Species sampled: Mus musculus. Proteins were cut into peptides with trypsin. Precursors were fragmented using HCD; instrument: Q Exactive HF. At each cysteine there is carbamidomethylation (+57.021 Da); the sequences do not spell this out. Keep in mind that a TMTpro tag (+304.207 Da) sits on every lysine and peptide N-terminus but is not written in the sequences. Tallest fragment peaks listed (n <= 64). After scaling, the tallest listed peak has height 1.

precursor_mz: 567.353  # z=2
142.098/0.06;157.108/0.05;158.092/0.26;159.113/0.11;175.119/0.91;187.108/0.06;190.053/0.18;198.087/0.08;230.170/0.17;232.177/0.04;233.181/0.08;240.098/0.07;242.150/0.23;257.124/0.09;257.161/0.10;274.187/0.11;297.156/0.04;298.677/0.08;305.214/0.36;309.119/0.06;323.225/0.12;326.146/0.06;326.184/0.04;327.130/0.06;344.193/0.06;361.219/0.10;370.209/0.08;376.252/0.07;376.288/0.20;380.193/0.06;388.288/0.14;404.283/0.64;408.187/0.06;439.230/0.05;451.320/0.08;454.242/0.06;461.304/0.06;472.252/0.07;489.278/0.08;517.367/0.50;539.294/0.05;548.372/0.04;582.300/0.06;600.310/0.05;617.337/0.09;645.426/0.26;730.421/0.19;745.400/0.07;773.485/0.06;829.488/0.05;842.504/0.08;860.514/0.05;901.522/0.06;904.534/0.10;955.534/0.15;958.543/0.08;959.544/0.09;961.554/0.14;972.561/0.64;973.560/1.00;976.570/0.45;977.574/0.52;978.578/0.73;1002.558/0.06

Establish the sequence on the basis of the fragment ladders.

From precursor m/z 567.353 and charge 2+, the neutral mass comes to 1132.691 Da.

The y ladder begins at 19.018 (water plus a proton) and is read from the C-terminus:
y1 175.119: +156.101 = R
y2 274.187: +99.068 = V
y3 361.219: +87.032 = S
y4 489.278: +128.059 = Q
y5 617.337: +128.059 = Q
y6 730.421: +113.084 = L/I
Final y -> MH+: 403.28 = V with the terminal +304.21

From a start of one proton (1.007), the b ions read from the N-terminal end:
b1 404.283: +403.276 = V with the terminal +304.21
b2 517.367: +113.084 = L/I
b3 645.426: +128.059 = Q
b4 773.485: +128.059 = Q
b5 860.514: +87.029 = S
Delta mass, final b ion to full peptide (MH+ minus water): 255.17 = maybe R + V; order not shown

Spectrum assigned to VIQQSVR (calc. 1132.689 Da). Caveat: nothing in these steps tells L from I.

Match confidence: 99%
Annotated peaks: y1 (175.119), y2 (274.187), y3 (361.219), y4 (489.278), y5 (617.337), y6 (730.421), b1 (404.283), b2 (517.367), b3 (645.426), b4 (773.485), b5 (860.514), y1-H2O (157.108), y1-NH3 (158.092), y2-NH3 (257.161), y3-NH3 (344.193), y4-NH3 (472.252), y5-NH3 (600.310), b5-H2O (842.504), a1 (376.288), int. IQQ (370.209), whole tag (305.214)